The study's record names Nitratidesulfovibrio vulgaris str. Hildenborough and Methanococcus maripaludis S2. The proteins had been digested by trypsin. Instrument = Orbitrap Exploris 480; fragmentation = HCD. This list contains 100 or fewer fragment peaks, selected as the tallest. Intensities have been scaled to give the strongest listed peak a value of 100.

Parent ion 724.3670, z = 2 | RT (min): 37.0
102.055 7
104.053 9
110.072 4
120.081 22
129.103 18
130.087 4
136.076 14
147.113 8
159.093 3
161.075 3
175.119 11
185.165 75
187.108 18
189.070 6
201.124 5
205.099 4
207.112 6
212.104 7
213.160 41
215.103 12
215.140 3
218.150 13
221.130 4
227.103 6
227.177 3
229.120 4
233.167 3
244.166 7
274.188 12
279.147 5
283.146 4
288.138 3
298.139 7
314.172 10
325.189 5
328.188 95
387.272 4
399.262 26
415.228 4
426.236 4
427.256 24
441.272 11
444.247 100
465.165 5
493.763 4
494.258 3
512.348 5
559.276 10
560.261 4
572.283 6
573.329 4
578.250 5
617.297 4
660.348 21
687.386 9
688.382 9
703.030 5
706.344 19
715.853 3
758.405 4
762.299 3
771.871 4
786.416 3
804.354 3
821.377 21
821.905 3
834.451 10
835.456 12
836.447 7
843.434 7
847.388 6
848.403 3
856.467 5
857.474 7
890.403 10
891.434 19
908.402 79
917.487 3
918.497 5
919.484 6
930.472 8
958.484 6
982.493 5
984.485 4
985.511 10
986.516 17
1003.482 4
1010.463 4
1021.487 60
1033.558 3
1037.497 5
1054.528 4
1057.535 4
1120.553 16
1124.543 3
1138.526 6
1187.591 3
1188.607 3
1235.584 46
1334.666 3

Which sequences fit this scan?
LVDVLSDFDPEAK - 0.90

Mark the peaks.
[(147.113, "y1"), (218.150, "y2"), (444.247, "y4"), (559.276, "y5"), (706.344, "y6"), (821.377, "y7"), (908.402, "y8"), (1021.487, "y9"), (1120.553, "y10"), (1235.584, "y11"), (213.160, "b2"), (328.188, "b3"), (427.256, "b4"), (129.103, "y1-H2O"), (130.087, "y1-NH3"), (201.124, "y2-NH3"), (426.236, "y4-H2O"), (1003.482, "y9-H2O"), (185.165, "a2"), (399.262, "a4"), (715.853, "precursor-NH3(2+)"), (187.108, "int(VD-CO)"), (215.103, "int(VD)"), (227.103, "int(PE)"), (298.139, "int(PEA)"), (314.172, "int(VDV)"), (465.165, "int(SDFD)"), (102.055, "immonium E"), (120.081, "immonium F")]
Another precursor seems to contribute: RQFLDPVEMAM(+15.99)FNADVIR/3 at m/z 723.36, with y1 175.119, y3 387.272, b5 660.348, y7 834.451, b7 856.467, b8 985.511, b10 1187.591